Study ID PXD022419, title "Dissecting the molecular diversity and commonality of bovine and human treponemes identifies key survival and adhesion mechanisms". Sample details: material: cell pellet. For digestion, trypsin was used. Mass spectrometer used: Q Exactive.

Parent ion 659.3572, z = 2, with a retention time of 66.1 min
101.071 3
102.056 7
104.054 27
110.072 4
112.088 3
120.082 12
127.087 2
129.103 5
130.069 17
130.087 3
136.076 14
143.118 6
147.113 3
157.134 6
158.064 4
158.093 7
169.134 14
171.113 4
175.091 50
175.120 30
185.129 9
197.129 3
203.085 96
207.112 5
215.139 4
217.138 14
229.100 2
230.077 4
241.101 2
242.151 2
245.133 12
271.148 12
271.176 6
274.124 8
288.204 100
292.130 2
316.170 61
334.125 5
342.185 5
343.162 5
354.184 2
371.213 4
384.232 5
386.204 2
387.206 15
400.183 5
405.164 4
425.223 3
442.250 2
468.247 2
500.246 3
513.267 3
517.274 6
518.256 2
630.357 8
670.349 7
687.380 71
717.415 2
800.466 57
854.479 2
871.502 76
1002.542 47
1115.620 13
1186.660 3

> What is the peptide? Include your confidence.
MALMALGLNDLR
Certainty: confident, 99%

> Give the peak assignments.
104.054: immonium M
112.088: immonium R-NH3
143.118: internal LG-CO
157.134: internal AL-CO
158.093: y1-NH3
171.113: internal LG
175.091: a2
175.120: y1
185.129: internal AL
203.085: b2
217.138: internal LM-CO
230.077: internal ND
242.151: internal ALG
245.133: internal LM
271.176: y2-NH3
288.204: y2
316.170: b3
343.162: internal LND
386.204: y3-NH3
387.206: internal ALMA
400.183: internal GLND
517.274: y4
630.357: y5
670.349: b7-H2O
687.380: y6
800.466: y7
854.479: y8-NH3
871.502: y8
1002.542: y9
1115.620: y10
1186.660: y11

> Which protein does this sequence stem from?
phenylalanine--tRNA ligase (pheS, A0A0B7GVG9, Treponema phagedenis), residues 490 to 501 (other genes whose proteins hold it: 5).

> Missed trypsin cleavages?
It has none.

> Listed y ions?
y1, y2, y4, y5, y6, y7, y8, y9, y10 and y11.

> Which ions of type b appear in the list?
b2 and b3.